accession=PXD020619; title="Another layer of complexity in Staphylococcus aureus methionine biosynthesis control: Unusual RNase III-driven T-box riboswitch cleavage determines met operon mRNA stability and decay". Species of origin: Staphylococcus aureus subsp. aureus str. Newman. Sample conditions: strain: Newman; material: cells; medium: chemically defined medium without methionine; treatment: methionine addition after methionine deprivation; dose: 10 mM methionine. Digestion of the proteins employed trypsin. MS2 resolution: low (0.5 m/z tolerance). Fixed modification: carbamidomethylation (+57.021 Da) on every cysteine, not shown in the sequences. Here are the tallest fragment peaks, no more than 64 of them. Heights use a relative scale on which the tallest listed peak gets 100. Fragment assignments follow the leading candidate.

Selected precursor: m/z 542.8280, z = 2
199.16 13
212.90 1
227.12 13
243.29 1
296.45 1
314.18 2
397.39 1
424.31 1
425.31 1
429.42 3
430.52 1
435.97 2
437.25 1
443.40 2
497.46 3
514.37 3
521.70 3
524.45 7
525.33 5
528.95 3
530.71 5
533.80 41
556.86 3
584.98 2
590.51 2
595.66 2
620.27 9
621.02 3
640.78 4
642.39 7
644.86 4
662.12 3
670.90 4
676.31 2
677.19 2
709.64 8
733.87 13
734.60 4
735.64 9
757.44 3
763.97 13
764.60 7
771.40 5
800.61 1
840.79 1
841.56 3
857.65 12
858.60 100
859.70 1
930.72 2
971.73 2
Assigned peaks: 642.39 is y5, 771.40 is y6 +E, 858.60 is y7 +S, 227.12 is b2 +LI, 443.40 is b4 +SE, 841.56 is y7-NH3, 199.16 is a2, 676.31 is a6, 533.80 is prec-H2O++, 859.70 is y7 M+1
Possible peptides:
  LISEFNLLK[+8.0142] 99%
Mods: a heavy SILAC label on K9; Chemical formula: C45[13C]6H85N9[15N]2O14; Calculated mass: 1083.6419 Da; Matched intensity: 54%; Cleavages seen: 3 of 8; Protein match: Uncharacterized protein (NWMN_0987, A0A0H3K843); Protein's organism: Staphylococcus aureus; Observed mass: 1083.641 Da; Order not shown by the fragments: F5-K9